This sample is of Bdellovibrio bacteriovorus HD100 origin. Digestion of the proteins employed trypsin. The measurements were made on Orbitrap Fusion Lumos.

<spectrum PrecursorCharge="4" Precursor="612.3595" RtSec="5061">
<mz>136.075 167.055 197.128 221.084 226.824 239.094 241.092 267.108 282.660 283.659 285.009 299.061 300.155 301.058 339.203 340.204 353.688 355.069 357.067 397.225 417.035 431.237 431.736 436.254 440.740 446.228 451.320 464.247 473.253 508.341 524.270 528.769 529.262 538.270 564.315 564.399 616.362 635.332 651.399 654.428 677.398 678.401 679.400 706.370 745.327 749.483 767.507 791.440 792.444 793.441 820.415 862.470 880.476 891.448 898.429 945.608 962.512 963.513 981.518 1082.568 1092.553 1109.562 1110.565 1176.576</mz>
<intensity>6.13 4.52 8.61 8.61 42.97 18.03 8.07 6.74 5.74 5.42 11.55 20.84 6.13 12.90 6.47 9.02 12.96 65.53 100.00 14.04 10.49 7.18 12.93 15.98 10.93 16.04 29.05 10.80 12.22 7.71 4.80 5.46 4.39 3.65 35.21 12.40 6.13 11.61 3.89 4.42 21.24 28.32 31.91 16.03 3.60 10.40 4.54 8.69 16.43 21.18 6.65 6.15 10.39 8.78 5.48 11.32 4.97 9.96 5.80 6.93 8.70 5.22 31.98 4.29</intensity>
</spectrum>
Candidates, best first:
- (+304.21)-DASGANAVGEILVPVGQLK(+304.21) 0.90
Theoretical neutral mass: 2445.4088 Da
Backbone bonds with an ion: 9 of 18
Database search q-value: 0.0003
Observed mass: 2445.409 Da
Order not fixed by the main ion series: D1-G4, V8-E10, I11-V13, P14-V15, G16-Q17
What each peak is: 451.320 -> y1 | 564.399 -> y2 | 635.332 -> b4 | 706.370 -> b5 | 749.483 -> y4 | 820.415 -> b6 | 891.448 -> b7 | 945.608 -> y6 | 1176.576 -> b10